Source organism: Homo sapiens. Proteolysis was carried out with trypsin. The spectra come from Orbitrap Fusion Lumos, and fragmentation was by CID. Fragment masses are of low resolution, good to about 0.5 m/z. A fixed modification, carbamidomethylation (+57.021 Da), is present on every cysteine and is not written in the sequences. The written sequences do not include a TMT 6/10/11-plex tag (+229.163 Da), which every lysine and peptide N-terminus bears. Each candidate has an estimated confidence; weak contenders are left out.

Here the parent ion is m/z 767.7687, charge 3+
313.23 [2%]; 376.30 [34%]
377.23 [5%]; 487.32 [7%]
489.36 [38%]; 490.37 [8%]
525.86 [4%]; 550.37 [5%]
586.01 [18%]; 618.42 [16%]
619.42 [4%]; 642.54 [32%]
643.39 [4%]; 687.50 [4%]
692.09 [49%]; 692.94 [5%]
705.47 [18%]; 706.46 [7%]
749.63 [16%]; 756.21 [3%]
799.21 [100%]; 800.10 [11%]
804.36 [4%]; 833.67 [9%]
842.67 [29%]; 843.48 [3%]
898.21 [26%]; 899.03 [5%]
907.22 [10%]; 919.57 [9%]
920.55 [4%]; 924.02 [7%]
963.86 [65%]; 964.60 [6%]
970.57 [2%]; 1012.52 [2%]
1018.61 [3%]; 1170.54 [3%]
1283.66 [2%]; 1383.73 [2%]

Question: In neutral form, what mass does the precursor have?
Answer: A neutral mass of 2300.284 Da follows from (m/z − 1.00728) × 3.

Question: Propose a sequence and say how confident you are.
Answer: {"VSAPGESIEALVDVSELK": "very high"}

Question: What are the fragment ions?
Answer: 376.30 y1 | 377.23 y1 isotope | 487.32 b3 | 489.36 y2 | 490.37 y2 isotope | 550.37 b9++ | 586.01 b10++ | 618.42 y3 | 619.42 y3 isotope | 642.54 b11++ | 687.50 y4-H2O | 692.09 b12++ | 705.47 y4 | 706.46 y4 isotope | 749.63 b13++ | 799.21 b14++ | 833.67 b15-H2O++ | 842.67 b15++ | 898.21 b16-H2O++ | 907.22 b16++ | 919.57 y6 | 920.55 y6 isotope | 963.86 b17++ | 970.57 b8 | 1018.61 y7 | 1170.54 b10 | 1283.66 b11

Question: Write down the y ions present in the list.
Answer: y1, y2, y3, y4, y6 and y7.